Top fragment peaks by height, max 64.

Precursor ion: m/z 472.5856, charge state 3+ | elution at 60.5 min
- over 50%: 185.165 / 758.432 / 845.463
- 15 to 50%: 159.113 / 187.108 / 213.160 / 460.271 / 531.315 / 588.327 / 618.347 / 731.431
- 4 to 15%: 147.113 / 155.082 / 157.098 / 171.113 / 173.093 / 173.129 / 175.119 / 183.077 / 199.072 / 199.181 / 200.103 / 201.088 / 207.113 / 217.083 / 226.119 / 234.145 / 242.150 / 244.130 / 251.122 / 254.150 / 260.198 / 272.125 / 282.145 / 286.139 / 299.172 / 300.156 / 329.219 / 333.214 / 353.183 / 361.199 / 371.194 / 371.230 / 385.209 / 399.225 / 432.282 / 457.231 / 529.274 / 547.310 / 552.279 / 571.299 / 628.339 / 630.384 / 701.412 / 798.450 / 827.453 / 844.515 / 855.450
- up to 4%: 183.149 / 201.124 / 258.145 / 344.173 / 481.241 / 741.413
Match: EAVAQASEVAAEIK
P(correct): 99%
Mods: none
Molecular formula: C60H102N16O23
Theoretical neutral mass: 1414.7304 Da
Precursor error: +3.2 ppm
Matched intensity: 21%
Cleavages seen: 7 of 13
Protein match: Nucleolar protein 56 (nop56, Q6DRE5)
Protein positions: 424-437
Measured neutral mass: 1414.735 Da
Assigned peaks: 147.113 = y1 | 173.093 = a2 | 183.077 = b2-H2O | 201.088 = b2 | 242.150 = internal AVA | 260.198 = y2 | 272.125 = internal AAE | 282.145 = b3-H2O | 299.172 = internal VAQ | 300.156 = b3 | 353.183 = b4-H2O | 371.194 = b4 | 371.230 = y3-H2O | 385.209 = internal AAEI | 481.241 = b5-H2O | 531.315 = y5 | 552.279 = b6-H2O | 630.384 = y6 | 741.413 = y7-H2O
Probably mixed in: VSGLQVWR, 2+, precursor 472.77. Ions: 175.119 = y1 | 187.108 = b2 | 244.130 = b3 | 361.199 = y2 | 460.271 = y3 | 588.327 = y4 | 701.412 = y5 | 758.432 = y6 | 845.463 = y7

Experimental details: The sample comes from Danio rerio. Protein digestion was performed with trypsin. Fragmentation was done with HCD.